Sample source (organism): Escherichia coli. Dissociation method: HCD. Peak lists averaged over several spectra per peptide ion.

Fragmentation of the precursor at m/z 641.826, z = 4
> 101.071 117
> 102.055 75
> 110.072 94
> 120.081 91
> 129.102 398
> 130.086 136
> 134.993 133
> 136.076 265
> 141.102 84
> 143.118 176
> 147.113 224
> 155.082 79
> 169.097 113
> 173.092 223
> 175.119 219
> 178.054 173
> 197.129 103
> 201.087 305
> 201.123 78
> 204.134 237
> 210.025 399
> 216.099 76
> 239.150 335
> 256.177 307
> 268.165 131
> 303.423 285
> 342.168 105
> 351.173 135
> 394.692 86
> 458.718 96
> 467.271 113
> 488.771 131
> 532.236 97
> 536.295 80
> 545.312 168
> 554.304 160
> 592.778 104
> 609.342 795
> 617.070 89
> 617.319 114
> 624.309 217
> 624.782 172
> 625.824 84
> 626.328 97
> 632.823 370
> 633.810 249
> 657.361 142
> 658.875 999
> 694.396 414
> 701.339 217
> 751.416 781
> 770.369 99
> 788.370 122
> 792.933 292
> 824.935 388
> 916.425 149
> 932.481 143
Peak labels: 101.071: imm Q, 120.081: b2-NH3^2, 136.076: imm Y, 175.119: y1, 216.099: int(SQ), 239.150: b2-NH3, 256.177: b2, 342.168: b6-H2O^2, 351.173: b6^2, 394.692: b7^2, 458.718: b8^2, 467.271: b4, 488.771: y8^2, 532.236: b9^2, 536.295: b5-H2O, 545.312: y9^2, 554.304: b5, 609.342: y10^2, 624.782: b11^2, 625.824: precursor-CH4SO^4, 657.361: y6, 658.875: y11^2, 694.396: y12^2, 701.339: b6, 751.416: y13^2, 770.369: y20^3, 788.370: b7, 792.933: y14-CH4SO^2, 824.935: y14^2, 916.425: b8, 932.481: y16^2
Possible identities:
1. VRPNSM(+15.99)SQM(+15.99)NAVQLYRPSVAQR (99%)
Formula: C106H178N36O34S2; Share of listed intensity explained: 61%; Bond coverage: 14 of 21